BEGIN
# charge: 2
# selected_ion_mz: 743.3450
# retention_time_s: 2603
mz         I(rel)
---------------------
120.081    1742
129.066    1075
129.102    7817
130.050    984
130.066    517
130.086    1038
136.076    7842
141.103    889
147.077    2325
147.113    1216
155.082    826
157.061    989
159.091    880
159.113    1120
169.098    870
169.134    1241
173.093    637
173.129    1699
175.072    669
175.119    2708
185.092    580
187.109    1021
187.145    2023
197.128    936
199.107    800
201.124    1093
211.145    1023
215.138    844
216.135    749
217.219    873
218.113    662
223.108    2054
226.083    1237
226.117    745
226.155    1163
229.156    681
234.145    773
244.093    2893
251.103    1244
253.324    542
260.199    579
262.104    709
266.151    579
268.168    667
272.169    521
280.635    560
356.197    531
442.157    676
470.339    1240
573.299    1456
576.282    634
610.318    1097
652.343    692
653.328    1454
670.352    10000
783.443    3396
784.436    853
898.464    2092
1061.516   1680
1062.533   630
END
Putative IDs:
1. SSSYYDLPPATER - high, 99%
Modified residues: none | Monoisotopic mass: 1484.6783 Da | Error: -1.9 ppm | Intensity explained: 51% | Cleavages seen: 7 of 12 | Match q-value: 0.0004 | Measured neutral mass: 1484.675 Da
Labelled peaks: {"136.076": "immonium Y", "141.103": "int PA-CO", "147.077": "a2", "155.082": "int AT-H2O", "157.061": "b2-H2O", "169.098": "int PA", "173.093": "int AT", "175.072": "b2", "175.119": "y1", "211.145": "int LP", "223.108": "int SY-CO", "244.093": "b3-H2O", "251.103": "int SY", "262.104": "b3", "266.151": "int PPA", "573.299": "y5", "652.343": "y6-H2O", "653.328": "y6-NH3", "670.352": "y6", "783.443": "y7", "898.464": "y8"}

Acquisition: Sample details: material: conidial surface peptides (trypsin shaving); medium: potato dextrose agar. The proteins were cleaved with trypsin. MS/MS acquired on Q Exactive HF.